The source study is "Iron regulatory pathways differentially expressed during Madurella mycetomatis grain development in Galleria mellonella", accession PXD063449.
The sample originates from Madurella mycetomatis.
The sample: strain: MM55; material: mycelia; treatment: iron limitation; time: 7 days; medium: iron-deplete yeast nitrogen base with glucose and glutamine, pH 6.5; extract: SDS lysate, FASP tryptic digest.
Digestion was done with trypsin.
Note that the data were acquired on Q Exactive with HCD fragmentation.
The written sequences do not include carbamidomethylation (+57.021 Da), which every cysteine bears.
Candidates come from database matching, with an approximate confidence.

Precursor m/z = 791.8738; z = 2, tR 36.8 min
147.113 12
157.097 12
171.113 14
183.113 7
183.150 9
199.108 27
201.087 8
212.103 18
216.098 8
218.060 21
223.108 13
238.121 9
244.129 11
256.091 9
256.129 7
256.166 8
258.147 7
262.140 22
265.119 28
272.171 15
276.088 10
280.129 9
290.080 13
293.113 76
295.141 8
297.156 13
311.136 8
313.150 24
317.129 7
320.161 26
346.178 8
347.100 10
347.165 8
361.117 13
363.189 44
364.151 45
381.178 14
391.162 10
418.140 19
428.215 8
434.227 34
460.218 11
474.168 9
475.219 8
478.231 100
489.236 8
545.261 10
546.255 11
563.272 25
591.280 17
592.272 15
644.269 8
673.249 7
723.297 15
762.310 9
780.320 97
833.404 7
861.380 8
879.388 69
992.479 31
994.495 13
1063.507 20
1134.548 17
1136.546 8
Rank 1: GVYEAAIVGCEATDK - secure, 99%
Chemical formula: C67H107N17O25S; Theoretical neutral mass: 1581.7345 Da; Share of listed intensity explained: 61%; Protein: 2,3-bisphosphoglycerate-independent phosphoglycerate mutase (MMYC01_206046, A0A175VZ47); Organism: Madurella mycetomatis; Observed mass: 1581.733 Da; Cleavage: one end was not made by the enzyme; Order not fixed by the main ion series: G1-V2
Peak annotations:
y(7)+: 780.320
int. YE: 293.113
y(8)+: 879.388
int. YEA: 364.151
y(3)+: 363.189
y(4)+: 434.227
y(9)+: 992.479
int. YE-CO: 265.119
b(3)+: 320.161
y(5)+: 563.272
y(2)+: 262.140
int. GC: 218.060
y(10)+: 1063.507
int. GCEA: 418.140
b(6)+: 591.280
y(11)+: 1134.548
y(6)+: 723.297
int. CE: 290.080
int. CEA: 361.117
y(1)+: 147.113
b(2)+: 157.097
y(2)-H2O+: 244.129
int. GCE: 347.100
y(5)-H2O+: 545.261
y(7)-H2O+: 762.310
y(8)-H2O+: 861.380
int. EA: 201.087
int. AAI: 256.166
int. VGC: 317.129